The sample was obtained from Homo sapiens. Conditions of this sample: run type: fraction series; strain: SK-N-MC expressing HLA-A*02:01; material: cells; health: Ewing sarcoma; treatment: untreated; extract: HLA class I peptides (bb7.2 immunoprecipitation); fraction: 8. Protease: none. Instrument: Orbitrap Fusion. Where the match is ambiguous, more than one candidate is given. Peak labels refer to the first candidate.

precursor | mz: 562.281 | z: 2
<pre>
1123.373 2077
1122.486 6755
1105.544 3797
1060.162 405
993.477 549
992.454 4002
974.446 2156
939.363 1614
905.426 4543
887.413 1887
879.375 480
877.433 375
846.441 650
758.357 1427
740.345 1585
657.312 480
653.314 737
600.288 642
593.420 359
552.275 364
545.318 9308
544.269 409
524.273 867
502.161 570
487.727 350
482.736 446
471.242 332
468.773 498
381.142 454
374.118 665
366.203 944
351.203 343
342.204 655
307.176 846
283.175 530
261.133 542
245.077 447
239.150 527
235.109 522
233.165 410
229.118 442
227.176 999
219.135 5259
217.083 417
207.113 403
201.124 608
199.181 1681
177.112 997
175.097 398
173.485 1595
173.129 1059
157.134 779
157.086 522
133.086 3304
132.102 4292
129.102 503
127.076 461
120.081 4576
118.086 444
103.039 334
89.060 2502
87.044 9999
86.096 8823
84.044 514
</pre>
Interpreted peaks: y1 +L 132.102; y2 +S 219.135; y3 +F 366.203; y5 +GT 524.273; y6 +E 653.314; b2 +LL 227.176; b3 +D 342.204; b4 +E 471.242; b5 +E 600.288; b6 +G 657.312; b7 +T 758.357; b8 +F 905.426; b9 +S 992.454; y2-H2O 201.124; y8-H2O 879.375; b7-H2O 740.345; b8-H2O 887.413; b9-H2O 974.446; a2 199.181; a8 877.433; int. FS-CO 207.113; int. DE-CO 217.083; int. LD 229.118; int. FS 235.109; int. DE 245.077; int. DEE 374.118; immonium E-H2O 84.044; immonium L/I 86.096; immonium F 120.081
Proposed peptides: {"LLDEEGTFSL": 0.99}
Mods: none
Calculated mass: 1122.5445 Da
Bond coverage: 8 of 9
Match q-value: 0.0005
Protein match: Protein CNPPD1 (CNPPD1, Q9BV87)
Residues: 7-16